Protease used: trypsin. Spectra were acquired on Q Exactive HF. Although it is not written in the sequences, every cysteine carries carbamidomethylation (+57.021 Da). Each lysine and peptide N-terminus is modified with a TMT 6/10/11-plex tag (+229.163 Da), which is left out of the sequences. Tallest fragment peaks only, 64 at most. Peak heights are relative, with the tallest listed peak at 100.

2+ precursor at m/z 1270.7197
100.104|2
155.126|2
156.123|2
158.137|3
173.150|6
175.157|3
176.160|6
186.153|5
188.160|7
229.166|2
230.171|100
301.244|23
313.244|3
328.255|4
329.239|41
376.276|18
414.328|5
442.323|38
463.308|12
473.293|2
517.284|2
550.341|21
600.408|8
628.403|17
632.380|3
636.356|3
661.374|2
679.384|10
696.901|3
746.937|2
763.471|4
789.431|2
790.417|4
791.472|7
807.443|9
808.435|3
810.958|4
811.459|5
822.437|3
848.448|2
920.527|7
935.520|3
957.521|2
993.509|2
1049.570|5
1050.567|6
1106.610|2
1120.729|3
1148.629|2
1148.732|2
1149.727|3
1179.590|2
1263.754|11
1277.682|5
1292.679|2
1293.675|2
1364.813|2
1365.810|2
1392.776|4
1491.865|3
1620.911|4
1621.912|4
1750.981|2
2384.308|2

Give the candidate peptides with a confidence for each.
VLWYKDEVEIQESSK
Estimated probability: 0.99
Alternative assignments: nothing close

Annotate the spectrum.
ion	m/z
cleaved tag	230.171
b1	329.239
b2	442.323
a1	301.244
y3	550.341
y1	376.276
b3	628.403
y2	463.308
b6	1263.754
y4	679.384
y5	807.443
a3	600.408
y6	920.527
b4	791.472
y7 iso1	1050.567
y7	1049.570
b9++ iso1	811.459
a2	414.328
y9	1277.682
b9 iso1	1621.912
y5-NH3	790.417
b9	1620.911
b9++	810.958
a4	763.471
b8	1491.865
b7++	696.901
int. WYKD	822.437
int. YKD	636.356
a5	1120.729
b5 iso1	1149.727
y8	1148.629
y4-H2O	661.374
b5	1148.732
y14++	1106.610
int. KD	473.293
y5-H2O	789.431